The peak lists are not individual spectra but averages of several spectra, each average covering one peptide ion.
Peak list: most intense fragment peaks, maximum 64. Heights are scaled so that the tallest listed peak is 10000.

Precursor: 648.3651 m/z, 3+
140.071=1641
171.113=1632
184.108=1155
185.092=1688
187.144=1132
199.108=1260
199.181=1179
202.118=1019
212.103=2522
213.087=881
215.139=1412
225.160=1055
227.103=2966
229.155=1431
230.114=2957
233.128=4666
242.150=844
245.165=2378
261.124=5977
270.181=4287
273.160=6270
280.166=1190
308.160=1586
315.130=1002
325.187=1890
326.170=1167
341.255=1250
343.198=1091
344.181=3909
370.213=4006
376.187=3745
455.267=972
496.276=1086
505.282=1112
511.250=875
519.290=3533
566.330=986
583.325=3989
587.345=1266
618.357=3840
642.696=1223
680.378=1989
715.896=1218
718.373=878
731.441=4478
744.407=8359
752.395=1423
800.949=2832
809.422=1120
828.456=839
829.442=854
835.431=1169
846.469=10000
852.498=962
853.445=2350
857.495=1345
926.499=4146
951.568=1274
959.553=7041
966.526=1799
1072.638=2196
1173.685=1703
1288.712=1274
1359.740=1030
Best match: QTLLGAADTLIDLVSREK (99%)
Modifications: none | Calculated monoisotopic mass: 1942.0735 Da | Explained intensity: 54% | Bonds covered: 13 of 17 | Protein match: Hydroxylamine reductase (hcp, P75825) | Residues: 378-395 | Residues the ladder does not order: Q1-T2, S15-K18
Assignments: y7 = 846.469, y14++ = 744.407, y8 = 959.553, y6 = 731.441, y5 = 618.357, y4 = 519.290, b2 = 230.114, y15++ = 800.949, b2-H2O = 212.103, b9-H2O = 853.445, y9 = 1072.638, y12++ = 680.378, b3-H2O = 325.187, b10-H2O = 966.526, y10 = 1173.685, int(LG) = 171.113, b8-H2O = 752.395, int(TL) = 215.139, y16++ = 857.495, y11 = 1288.712, y10++ = 587.345, precursor-NH3+++ = 642.696, y13++ = 715.896, b3-NH3 = 326.170, int(TL-CO) = 187.144, b3 = 343.198, b5-NH3 = 496.276, y12 = 1359.740, a2 = 202.118, int(GAAD) = 315.130, b6-H2O = 566.330, b2-NH3 = 213.087, y7-NH3 = 829.442, int(LGA) = 242.150, y7-H2O = 828.456

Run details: Organism of origin: Escherichia coli. The method of fragmentation was HCD.